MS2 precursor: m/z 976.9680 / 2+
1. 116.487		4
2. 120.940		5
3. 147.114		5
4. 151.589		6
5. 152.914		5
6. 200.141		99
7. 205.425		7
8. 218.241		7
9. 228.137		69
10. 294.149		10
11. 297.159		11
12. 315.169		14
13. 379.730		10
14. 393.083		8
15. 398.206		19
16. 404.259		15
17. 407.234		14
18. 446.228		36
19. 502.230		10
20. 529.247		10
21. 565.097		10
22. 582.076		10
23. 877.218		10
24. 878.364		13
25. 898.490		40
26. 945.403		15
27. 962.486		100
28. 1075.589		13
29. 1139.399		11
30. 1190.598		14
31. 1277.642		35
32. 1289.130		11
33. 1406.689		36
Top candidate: NISTMESDLPTVEELM[+15.9949]K
Probability: 0.99
Could also be: nothing close
Mods: oxidation on M16; Elemental formula: C81H137N19O32S2; Mass error: +4.9 ppm; Backbone bonds with an ion: 10 of 16; Source protein: Centrosomal protein of 162 kDa (CEP162, Q5TB80); Species: Homo sapiens; Neutral mass: 1951.921 Da; Order not shown by the fragments: N1-I2, T4-M5, P10-E14
Annotated peaks:
1. 116.487		4 <?>
2. 120.940		5 <?>
3. 147.114		5 <y1>
4. 151.589		6 <?>
5. 152.914		5 <?>
6. 200.141		99 <a2>
7. 205.425		7 <?>
8. 218.241		7 <?>
9. 228.137		69 <b2>
10. 294.149		10 <y2>
11. 297.159		11 <b3-H2O>
12. 315.169		14 <b3>
13. 379.730		10 <?>
14. 393.083		8 <?>
15. 398.206		19 <b4-H2O>
16. 404.259		15 <?>
17. 407.234		14 <y3>
18. 446.228		36 <?>
19. 502.230		10 <?>
20. 529.247		10 <b5-H2O>
21. 565.097		10 <?>
22. 582.076		10 <?>
23. 877.218		10 <?>
24. 878.364		13 <b8>
25. 898.490		40 <y8-CH4SO>
26. 945.403		15 <?>
27. 962.486		100 <y8>
28. 1075.589		13 <y9>
29. 1139.399		11 <?>
30. 1190.598		14 <y10>
31. 1277.642		35 <y11>
32. 1289.130		11 <?>
33. 1406.689		36 <y12>

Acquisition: Species: Homo sapiens. Proteins were proteolysed with trypsin. The spectra were recorded with HCD fragmentation.